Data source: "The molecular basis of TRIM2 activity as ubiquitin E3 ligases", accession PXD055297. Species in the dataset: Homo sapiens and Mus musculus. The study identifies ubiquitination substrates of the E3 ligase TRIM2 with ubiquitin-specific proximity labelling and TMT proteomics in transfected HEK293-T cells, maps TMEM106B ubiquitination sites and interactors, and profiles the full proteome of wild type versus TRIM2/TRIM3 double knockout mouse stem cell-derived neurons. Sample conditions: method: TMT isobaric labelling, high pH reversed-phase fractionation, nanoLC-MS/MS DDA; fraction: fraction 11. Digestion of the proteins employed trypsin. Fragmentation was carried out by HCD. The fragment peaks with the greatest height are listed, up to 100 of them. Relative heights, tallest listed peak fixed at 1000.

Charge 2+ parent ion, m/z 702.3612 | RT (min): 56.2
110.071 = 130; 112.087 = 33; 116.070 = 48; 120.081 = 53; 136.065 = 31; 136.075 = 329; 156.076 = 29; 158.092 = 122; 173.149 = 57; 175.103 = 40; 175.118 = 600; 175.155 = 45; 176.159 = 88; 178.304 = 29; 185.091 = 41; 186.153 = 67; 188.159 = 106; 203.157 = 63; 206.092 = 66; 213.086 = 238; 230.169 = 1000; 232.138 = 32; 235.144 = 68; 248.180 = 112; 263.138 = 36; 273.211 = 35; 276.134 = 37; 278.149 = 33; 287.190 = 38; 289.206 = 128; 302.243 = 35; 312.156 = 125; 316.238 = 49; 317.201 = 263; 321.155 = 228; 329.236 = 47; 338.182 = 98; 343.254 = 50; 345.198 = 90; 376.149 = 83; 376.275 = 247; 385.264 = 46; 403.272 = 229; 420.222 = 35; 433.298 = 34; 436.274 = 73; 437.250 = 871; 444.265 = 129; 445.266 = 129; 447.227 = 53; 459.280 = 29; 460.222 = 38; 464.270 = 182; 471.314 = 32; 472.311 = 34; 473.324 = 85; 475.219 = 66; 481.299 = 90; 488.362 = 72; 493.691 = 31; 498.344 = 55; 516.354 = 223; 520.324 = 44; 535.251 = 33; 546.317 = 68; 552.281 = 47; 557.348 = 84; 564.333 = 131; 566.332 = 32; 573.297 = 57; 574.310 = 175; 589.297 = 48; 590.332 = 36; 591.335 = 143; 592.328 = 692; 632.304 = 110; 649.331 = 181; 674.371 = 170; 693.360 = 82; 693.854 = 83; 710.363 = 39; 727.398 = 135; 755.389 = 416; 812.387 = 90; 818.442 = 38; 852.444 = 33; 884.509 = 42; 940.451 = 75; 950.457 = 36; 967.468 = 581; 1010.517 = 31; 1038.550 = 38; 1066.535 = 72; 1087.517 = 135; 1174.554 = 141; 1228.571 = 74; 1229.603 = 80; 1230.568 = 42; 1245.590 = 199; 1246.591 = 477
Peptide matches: {"[+229.1629]-SFQYPDVYR": 0.99}
Modified residues: a TMT 6/10/11-plex tag on the N-terminus
Molecular formula: C63[13C]4H95N14[15N]O18
Theoretical neutral mass: 1402.7084 Da
Precursor mass error: -0.4 ppm
Share of listed intensity explained: 61%
Cleavages seen: 8 of 8
Source protein: Prolyl endopeptidase (Prep, Q9QUR6)
Position in protein: 3-11
Taxon: Mus musculus
Order not fixed by the main ion series: none
Ions assigned:
112.09  imm(R-NH3)
120.08  imm(F)
136.08  imm(Y)
158.09  y1-NH3
175.12  y1
185.09  internal PD-CO
213.09  internal PD
230.17  whole tag
235.14  internal VY-CO
263.14  internal VY
276.13  internal FQ
289.21  a1
312.16  internal PDV
317.20  b1
321.16  y2-NH3
338.18  y2
376.15  internal YPD
420.22  y3-NH3
436.27  a2
437.25  y3
464.27  b2
475.22  internal YPDV
535.25  y4-NH3
552.28  y4
564.33  a3
592.33  b3
632.30  y5-NH3
649.33  y5
693.36  parent-H2O++
727.40  a4
755.39  b4
812.39  y6
852.44  b5
940.45  y7
967.47  b6
1038.55  a7
1066.54  b7
1087.52  y8
1229.60  b8